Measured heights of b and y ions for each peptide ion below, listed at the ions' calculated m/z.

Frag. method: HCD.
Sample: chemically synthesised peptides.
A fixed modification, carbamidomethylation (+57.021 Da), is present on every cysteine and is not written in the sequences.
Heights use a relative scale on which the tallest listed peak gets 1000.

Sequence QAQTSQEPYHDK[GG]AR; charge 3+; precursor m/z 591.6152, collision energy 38
Masse 175.119 Int. 140 = y1; Masse 200.103 Int. 180 = b2; Masse 246.156 Int. 60 = y2; Masse 328.162 Int. 40 = b3; Masse 370.694 Int. 380 = y5 2+; Masse 452.225 Int. 110 = y6 2+; Masse 488.294 Int. 360 = y3; Masse 500.752 Int. 530 = y7 2+;
Masse 565.273 Int. 40 = y8 2+; Masse 603.321 Int. 540 = y4; Masse 629.302 Int. 20 = y9 2+; Masse 644.300 Int. 20 = b6; Masse 672.818 Int. 190 = y10 2+; Masse 723.342 Int. 160 = y11 2+; Masse 740.380 Int. 580 = y5; Masse 822.890 Int. 20 = y13 2+;
Masse 903.443 Int. 210 = y6; Masse 1000.496 Int. 1000 = y7; Masse 1129.538 Int. 150 = y8; Masse 1257.597 Int. 20 = y9; Masse 1344.629 Int. 30 = y10

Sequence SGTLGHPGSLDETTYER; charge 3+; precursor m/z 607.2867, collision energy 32
Masse 145.061 Int. 220 = b2; Masse 175.119 Int. 400 = y1; Masse 246.108 Int. 290 = b3; Masse 284.640 Int. 100 = y4 2+; Masse 304.162 Int. 150 = y2; Masse 335.164 Int. 50 = y5 2+; Masse 467.225 Int. 580 = y3; Masse 553.273 Int. 280 = b6;
Masse 568.273 Int. 1000 = y4; Masse 634.294 Int. 430 = y11 2+; Masse 669.320 Int. 810 = y5; Masse 702.823 Int. 90 = y12 2+; Masse 731.334 Int. 240 = y13 2+; Masse 787.876 Int. 240 = y14 2+; Masse 794.379 Int. 150 = b9; Masse 798.363 Int. 430 = y6;
Masse 838.400 Int. 180 = y15 2+; Masse 866.910 Int. 70 = y16 2+; Masse 907.463 Int. 100 = b10; Masse 913.390 Int. 490 = y7; Masse 1022.490 Int. 140 = b11; Masse 1026.474 Int. 50 = y8; Masse 1113.506 Int. 100 = y9; Masse 1151.533 Int. 80 = b12;
Masse 1170.527 Int. 150 = y10; Masse 1267.580 Int. 720 = y11

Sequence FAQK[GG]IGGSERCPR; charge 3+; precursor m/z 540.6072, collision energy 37
Masse 175.119 Int. 90 = y1; Masse 219.113 Int. 150 = b2; Masse 272.172 Int. 100 = y2; Masse 294.655 Int. 80 = y4 2+; Masse 347.171 Int. 30 = b3; Masse 359.177 Int. 20 = y5 2+; Masse 402.693 Int. 20 = y6 2+; Masse 431.203 Int. 60 = y7 2+;
Masse 432.202 Int. 50 = y3; Masse 459.714 Int. 800 = y8 2+; Masse 516.256 Int. 940 = y9 2+; Masse 516.759 Int. 350 = b9 2+; Masse 588.303 Int. 70 = y4; Masse 589.309 Int. 50 = b4; Masse 637.325 Int. 860 = y10 2+; Masse 701.354 Int. 1000 = y11 2+;
Masse 736.873 Int. 800 = y12 2+; Masse 918.421 Int. 50 = y8; Masse 1031.505 Int. 20 = y9; Masse 1032.511 Int. 20 = b9

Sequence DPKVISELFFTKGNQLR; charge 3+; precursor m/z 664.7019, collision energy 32
Masse 175.119 Int. 184 = y1; Masse 213.087 Int. 103 = b2; Masse 288.203 Int. 46 = y2; Masse 341.182 Int. 103 = b3; Masse 358.214 Int. 92 = y6 2+; Masse 385.208 Int. 57 = b7 2+; Masse 408.738 Int. 57 = y7 2+; Masse 416.262 Int. 23 = y3;
Masse 440.250 Int. 126 = b4; Masse 482.272 Int. 126 = y8 2+; Masse 530.305 Int. 46 = y4; Masse 553.334 Int. 34 = b5; Masse 555.806 Int. 149 = y9 2+; Masse 587.326 Int. 644 = y5; Masse 612.348 Int. 161 = y10 2+; Masse 676.870 Int. 69 = y11 2+;
Masse 715.421 Int. 276 = y6; Masse 720.386 Int. 471 = y12 2+; Masse 769.409 Int. 80 = b7; Masse 776.928 Int. 805 = y13 2+; Masse 816.469 Int. 402 = y7; Masse 826.462 Int. 1000 = y14 2+; Masse 882.493 Int. 80 = b8; Masse 890.509 Int. 264 = y15 2+;
Masse 963.537 Int. 333 = y8; Masse 1029.562 Int. 57 = b9; Masse 1110.605 Int. 195 = y9; Masse 1223.690 Int. 34 = y10; Masse 1439.764 Int. 46 = y12

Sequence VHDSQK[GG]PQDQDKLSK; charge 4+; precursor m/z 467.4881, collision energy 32
Masse 147.113 Int. 70 = y1; Masse 234.145 Int. 130 = y2; Masse 237.135 Int. 250 = b2; Masse 238.166 Int. 10 = y4 2+; Masse 347.229 Int. 70 = y3; Masse 352.162 Int. 120 = b3; Masse 353.521 Int. 120 = y9 3+; Masse 359.708 Int. 20 = y6 2+;
Masse 405.199 Int. 70 = b6 2+; Masse 417.222 Int. 30 = y7 2+; Masse 439.194 Int. 50 = b4; Masse 453.725 Int. 20 = b7 2+; Masse 475.324 Int. 80 = y4; Masse 481.251 Int. 70 = y8 2+; Masse 529.777 Int. 1000 = y9 2+; Masse 567.252 Int. 200 = b5;
Masse 589.959 Int. 20 = y14 3+; Masse 650.846 Int. 40 = y10 2+; Masse 718.409 Int. 50 = y6; Masse 809.390 Int. 50 = b6; Masse 833.436 Int. 160 = y7; Masse 961.495 Int. 80 = y8; Masse 1058.548 Int. 50 = y9

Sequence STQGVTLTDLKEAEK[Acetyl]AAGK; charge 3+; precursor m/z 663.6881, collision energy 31
Masse 147.113 Int. 170 = y1; Masse 189.087 Int. 220 = b2; Masse 204.134 Int. 160 = y2; Masse 275.171 Int. 140 = y3; Masse 317.146 Int. 20 = b3; Masse 346.208 Int. 110 = y4; Masse 374.167 Int. 120 = b4; Masse 473.235 Int. 10 = b5;
Masse 487.269 Int. 110 = y9 2+; Masse 516.314 Int. 100 = y5; Masse 543.811 Int. 250 = y10 2+; Masse 601.325 Int. 90 = y11 2+; Masse 645.357 Int. 110 = y6; Masse 651.849 Int. 380 = y12 2+; Masse 708.391 Int. 280 = y13 2+; Masse 716.394 Int. 190 = y7;
Masse 758.914 Int. 830 = y14 2+; Masse 808.449 Int. 190 = y15 2+; Masse 836.959 Int. 1000 = y16 2+; Masse 845.436 Int. 400 = y8; Masse 900.989 Int. 280 = y17 2+; Masse 973.531 Int. 190 = y9; Masse 1086.615 Int. 100 = y10; Masse 1201.642 Int. 80 = y11;
Masse 1302.690 Int. 170 = y12

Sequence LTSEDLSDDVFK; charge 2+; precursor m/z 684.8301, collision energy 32
Masse 147.113 Int. 170 = y1; Masse 215.139 Int. 680 = b2; Masse 294.181 Int. 430 = y2; Masse 302.171 Int. 20 = b3; Masse 393.250 Int. 220 = y3; Masse 508.277 Int. 260 = y4; Masse 577.764 Int. 10 = y10 2+; Masse 623.304 Int. 200 = y5;
Masse 628.288 Int. 20 = y11 2+; Masse 659.325 Int. 20 = b6; Masse 710.336 Int. 700 = y6; Masse 823.420 Int. 430 = y7; Masse 938.447 Int. 640 = y8; Masse 1067.489 Int. 260 = y9; Masse 1154.521 Int. 1000 = y10; Masse 1255.569 Int. 270 = y11

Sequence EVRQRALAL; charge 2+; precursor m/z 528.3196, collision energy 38
Masse 132.102 Int. 290 = y1; Masse 203.139 Int. 310 = y2; Masse 229.118 Int. 40 = b2; Masse 335.193 Int. 210 = b5 2+; Masse 370.712 Int. 90 = b6 2+; Masse 385.219 Int. 80 = b3; Masse 414.264 Int. 60 = y7 2+; Masse 427.254 Int. 120 = b7 2+;
Masse 462.772 Int. 370 = b8 2+; Masse 463.798 Int. 1000 = y8 2+; Masse 513.278 Int. 30 = b4; Masse 543.361 Int. 70 = y5; Masse 669.379 Int. 10 = b5; Masse 671.420 Int. 190 = y6

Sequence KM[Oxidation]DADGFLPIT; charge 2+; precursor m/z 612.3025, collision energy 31
Masse 120.066 Int. 90 = y1; Masse 233.150 Int. 50 = y2; Masse 330.202 Int. 680 = y3; Masse 391.165 Int. 50 = b3; Masse 443.286 Int. 40 = y4; Masse 447.705 Int. 70 = b8 2+; Masse 462.202 Int. 10 = b4; Masse 496.231 Int. 100 = b9 2+;
Masse 577.229 Int. 40 = b5; Masse 634.250 Int. 50 = b6; Masse 781.319 Int. 310 = b7; Masse 894.403 Int. 1000 = b8; Masse 1104.539 Int. 30 = b10

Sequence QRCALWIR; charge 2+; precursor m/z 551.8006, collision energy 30
Masse 175.119 Int. 1000 = y1; Masse 285.167 Int. 138 = b2; Masse 288.203 Int. 155 = y2; Masse 408.203 Int. 52 = b6 2+; Masse 474.282 Int. 224 = y3; Masse 516.235 Int. 34 = b4; Masse 587.366 Int. 155 = y4; Masse 629.319 Int. 241 = b5;
Masse 658.404 Int. 172 = y5; Masse 815.398 Int. 431 = b6; Masse 818.434 Int. 414 = y6; Masse 928.482 Int. 207 = b7

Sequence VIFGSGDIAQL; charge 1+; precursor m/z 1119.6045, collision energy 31
Masse 213.160 Int. 380 = b2; Masse 260.160 Int. 130 = y2; Masse 331.198 Int. 90 = y3; Masse 360.228 Int. 160 = b3; Masse 504.282 Int. 70 = b5; Masse 561.303 Int. 70 = b6; Masse 676.330 Int. 1000 = b7; Masse 789.414 Int. 340 = b8;
Masse 860.451 Int. 210 = b9; Masse 907.452 Int. 80 = y9; Masse 988.510 Int. 80 = b10

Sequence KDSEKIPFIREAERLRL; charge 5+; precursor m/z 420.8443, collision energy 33
Masse 132.102 Int. 30 = y1; Masse 244.129 Int. 20 = b2; Masse 279.198 Int. 20 = y4 2+; Masse 379.238 Int. 40 = y6 2+; Masse 434.926 Int. 70 = y10 3+; Masse 460.204 Int. 30 = b4; Masse 467.277 Int. 1000 = y11 3+; Masse 504.972 Int. 80 = y12 3+;
Masse 547.670 Int. 20 = y13 3+; Masse 588.299 Int. 50 = b5; Masse 700.412 Int. 20 = y11 2+

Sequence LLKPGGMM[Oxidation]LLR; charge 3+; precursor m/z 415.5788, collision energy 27
Masse 175.119 Int. 120 = y1; Masse 227.175 Int. 80 = b2; Masse 274.665 Int. 20 = y4 2+; Masse 288.203 Int. 130 = y2; Masse 349.207 Int. 10 = b7 2+; Masse 401.287 Int. 260 = y3; Masse 422.725 Int. 20 = b8 2+; Masse 445.733 Int. 1000 = y8 2+;
Masse 509.780 Int. 720 = y9 2+; Masse 548.323 Int. 160 = y4; Masse 566.323 Int. 110 = y10 2+; Masse 679.363 Int. 10 = y5; Masse 697.407 Int. 60 = b7; Masse 736.384 Int. 30 = y6; Masse 793.406 Int. 130 = y7; Masse 844.442 Int. 10 = b8;
Masse 890.459 Int. 650 = y8